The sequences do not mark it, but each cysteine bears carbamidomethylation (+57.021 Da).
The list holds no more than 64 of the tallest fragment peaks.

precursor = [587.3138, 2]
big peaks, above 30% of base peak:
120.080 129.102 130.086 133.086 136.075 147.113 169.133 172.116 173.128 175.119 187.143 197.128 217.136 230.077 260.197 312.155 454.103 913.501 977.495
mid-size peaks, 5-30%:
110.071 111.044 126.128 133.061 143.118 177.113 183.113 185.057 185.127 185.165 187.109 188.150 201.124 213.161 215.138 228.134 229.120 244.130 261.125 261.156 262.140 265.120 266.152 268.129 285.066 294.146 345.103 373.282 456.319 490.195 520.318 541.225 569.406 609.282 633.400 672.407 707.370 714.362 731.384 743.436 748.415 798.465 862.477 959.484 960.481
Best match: TLN[-17.0265]NDIM[+15.9949]LIK (confidence 0.80); TLNN[-17.0265]DIM[+15.9949]LIK (confidence 0.05)
Fragment annotation under the best match:
129.102	y1-H2O
130.086	y1-NH3
147.113	y1
187.143	a2
197.128	b2-H2O
215.138	b2
260.197	y2
294.146	b3-H2O
312.155	b3
373.282	y3
456.319	y4-CH4SO
490.195	internal-NDIM[+15.9949]
520.318	y4
541.225	b5
569.406	y5-CH4SO
633.400	y5
748.415	y6
862.477	y7
959.484	y8
960.481	y8 isotope

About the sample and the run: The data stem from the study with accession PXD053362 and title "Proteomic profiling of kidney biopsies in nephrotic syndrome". The sample was obtained from Homo sapiens. Recorded for this sample: material: laser-microdissected kidney biopsy tissue (FFPE); clinical group: idiopathic nephrotic syndrome. The digest was prepared with trypsin. For these measurements the instrument was Orbitrap Exploris 480 and fragmentation was done by HCD.